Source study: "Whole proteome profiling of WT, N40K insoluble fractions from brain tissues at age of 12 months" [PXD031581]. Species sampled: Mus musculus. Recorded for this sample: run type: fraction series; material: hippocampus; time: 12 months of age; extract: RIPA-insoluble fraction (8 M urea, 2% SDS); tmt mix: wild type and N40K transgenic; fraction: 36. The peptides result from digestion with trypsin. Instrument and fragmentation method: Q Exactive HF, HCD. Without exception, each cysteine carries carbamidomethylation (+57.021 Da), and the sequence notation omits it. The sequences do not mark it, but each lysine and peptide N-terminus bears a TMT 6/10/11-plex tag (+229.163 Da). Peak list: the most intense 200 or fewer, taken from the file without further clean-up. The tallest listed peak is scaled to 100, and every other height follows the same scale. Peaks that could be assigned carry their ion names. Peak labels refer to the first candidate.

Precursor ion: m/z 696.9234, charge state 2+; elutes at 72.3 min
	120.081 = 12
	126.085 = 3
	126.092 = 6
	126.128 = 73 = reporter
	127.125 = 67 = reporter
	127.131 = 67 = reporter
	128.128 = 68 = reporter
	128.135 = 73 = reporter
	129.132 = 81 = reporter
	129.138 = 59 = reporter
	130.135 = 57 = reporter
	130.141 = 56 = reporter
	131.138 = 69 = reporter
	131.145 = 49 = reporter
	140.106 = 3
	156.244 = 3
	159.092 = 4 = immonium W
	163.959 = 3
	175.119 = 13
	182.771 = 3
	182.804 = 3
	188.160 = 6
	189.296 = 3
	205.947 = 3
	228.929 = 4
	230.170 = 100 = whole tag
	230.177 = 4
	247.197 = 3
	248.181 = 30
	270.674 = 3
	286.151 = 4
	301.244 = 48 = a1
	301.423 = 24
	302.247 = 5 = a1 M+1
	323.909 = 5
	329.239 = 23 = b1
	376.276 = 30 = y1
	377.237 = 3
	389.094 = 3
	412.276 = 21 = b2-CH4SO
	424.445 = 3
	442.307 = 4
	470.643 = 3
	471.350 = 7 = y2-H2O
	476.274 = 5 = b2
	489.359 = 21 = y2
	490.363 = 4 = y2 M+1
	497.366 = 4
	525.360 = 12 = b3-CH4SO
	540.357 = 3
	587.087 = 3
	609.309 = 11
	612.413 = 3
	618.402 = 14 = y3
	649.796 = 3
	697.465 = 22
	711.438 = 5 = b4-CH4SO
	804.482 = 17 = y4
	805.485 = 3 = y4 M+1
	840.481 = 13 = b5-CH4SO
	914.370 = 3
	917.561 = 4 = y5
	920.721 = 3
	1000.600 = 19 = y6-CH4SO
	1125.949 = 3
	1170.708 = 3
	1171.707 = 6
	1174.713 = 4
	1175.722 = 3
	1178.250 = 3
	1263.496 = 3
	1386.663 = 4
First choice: VM[+15.9949]IWELK - 99%
Formula: C60[13C]8H111N11[15N]2O15S; Theoretical neutral mass: 1391.8252 Da; Precursor mass error: +5.0 ppm; Matched intensity: 82%; Bonds covered: 6 of 6; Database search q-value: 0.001; Taxon: Mus musculus; Measured neutral mass: 1391.832 Da; Residues whose order the peaks leave open: none